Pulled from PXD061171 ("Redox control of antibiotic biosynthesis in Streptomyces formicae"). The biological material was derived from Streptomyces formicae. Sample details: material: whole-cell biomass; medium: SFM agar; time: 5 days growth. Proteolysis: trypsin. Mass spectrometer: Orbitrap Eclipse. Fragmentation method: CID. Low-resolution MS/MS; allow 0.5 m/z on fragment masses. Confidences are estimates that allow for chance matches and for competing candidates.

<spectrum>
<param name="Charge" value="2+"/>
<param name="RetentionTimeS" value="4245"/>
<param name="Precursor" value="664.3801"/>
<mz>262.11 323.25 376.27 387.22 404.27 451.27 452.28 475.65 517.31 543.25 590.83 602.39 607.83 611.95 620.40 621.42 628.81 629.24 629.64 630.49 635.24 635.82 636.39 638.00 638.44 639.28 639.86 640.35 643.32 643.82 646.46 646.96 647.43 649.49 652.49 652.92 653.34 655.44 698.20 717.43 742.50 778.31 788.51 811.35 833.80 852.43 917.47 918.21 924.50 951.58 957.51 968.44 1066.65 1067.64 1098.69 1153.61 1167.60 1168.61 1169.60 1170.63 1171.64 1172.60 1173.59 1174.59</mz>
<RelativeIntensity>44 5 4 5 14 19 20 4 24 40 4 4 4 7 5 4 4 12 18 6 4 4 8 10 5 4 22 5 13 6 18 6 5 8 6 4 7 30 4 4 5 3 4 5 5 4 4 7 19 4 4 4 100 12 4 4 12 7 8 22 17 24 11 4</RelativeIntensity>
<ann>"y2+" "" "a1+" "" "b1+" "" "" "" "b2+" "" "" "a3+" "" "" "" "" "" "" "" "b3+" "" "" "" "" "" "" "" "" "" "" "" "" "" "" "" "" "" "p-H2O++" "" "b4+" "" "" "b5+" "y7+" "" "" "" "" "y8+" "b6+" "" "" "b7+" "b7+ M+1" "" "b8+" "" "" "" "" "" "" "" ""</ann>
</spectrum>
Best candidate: (+304.21)-VLLSAYDSR (prob. 99%)
Mods: a TMTpro tag on the N-terminus
Matched intensity: 39%
Cleavages seen: 8 of 8
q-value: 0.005
Protein: Putative glycosyltransferase (KY5_7970, A0A291QN45)
Location: 3-11
Taxon: Streptomyces formicae
Precursor neutral mass: 1326.746 Da
Order not shown by the fragments: none